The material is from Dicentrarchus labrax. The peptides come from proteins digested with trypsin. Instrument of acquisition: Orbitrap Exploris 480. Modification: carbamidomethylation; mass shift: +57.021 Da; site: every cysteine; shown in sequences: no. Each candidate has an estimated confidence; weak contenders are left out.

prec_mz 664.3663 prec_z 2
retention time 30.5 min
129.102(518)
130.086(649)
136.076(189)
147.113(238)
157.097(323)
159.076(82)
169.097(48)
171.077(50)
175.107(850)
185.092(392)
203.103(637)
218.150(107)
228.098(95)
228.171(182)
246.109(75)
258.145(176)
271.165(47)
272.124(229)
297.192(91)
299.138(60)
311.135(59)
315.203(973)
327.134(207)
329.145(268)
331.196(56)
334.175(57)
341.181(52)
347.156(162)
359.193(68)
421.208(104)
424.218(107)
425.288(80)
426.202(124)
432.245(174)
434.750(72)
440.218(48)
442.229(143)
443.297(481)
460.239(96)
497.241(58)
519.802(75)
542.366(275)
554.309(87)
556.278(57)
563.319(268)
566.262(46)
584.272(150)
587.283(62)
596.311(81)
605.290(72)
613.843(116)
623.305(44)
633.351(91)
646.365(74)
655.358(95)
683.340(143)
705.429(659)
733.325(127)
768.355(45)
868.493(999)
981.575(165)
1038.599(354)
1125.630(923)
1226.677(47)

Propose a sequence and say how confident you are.
TTSGLYYVKPAK
Chance of being right: 0.99

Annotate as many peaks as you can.
y1-H2O at 129.102, y1-NH3 at 130.086, imm. Y at 136.076, y1 at 147.113, int(PA) at 169.097, a2 at 175.107, b2-H2O at 185.092, b2 at 203.103, y2 at 218.150, int(TSG-H2O) at 228.098, int(VK) at 228.171, int(TSG) at 246.109, int(SGL) at 258.145, b3-H2O at 272.124, y3-H2O at 297.192, int(YY-CO) at 299.138, y3 at 315.203, int(YY) at 327.134, b4-H2O at 329.145, int(GLY) at 334.175, b4 at 347.156, int(TSGL) at 359.193, int(SGLY) at 421.208, y4-H2O at 425.288, int(YYV) at 426.202, a5 at 432.245, y7²⁺ at 434.750, int(LYY) at 440.218, b5-H2O at 442.229, y4 at 443.297, b5 at 460.239, int(GLYY) at 497.241, y9²⁺ at 519.802, y5 at 542.366, y10-H2O²⁺ at 554.309, y10²⁺ at 563.319, b6-H2O at 605.290, y11²⁺ at 613.843, b6 at 623.305, parent-H2O²⁺ at 655.358, y6 at 705.429, b7-H2O at 768.355, y7 at 868.493, y8 at 981.575, y9 at 1038.599, y10 at 1125.630, y11 at 1226.677

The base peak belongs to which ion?
The signal at m/z 868.493 corresponds to y7, namely the last 7 residues (YYVKPAK), charge 1+.

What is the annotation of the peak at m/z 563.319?
m/z 563.319 is y10²⁺: the last 10 residues (SGLYYVKPAK), charge 2+.

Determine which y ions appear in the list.
y1, y2, y3, y4, y5, y6, y7, y8, y9, y10 and y11.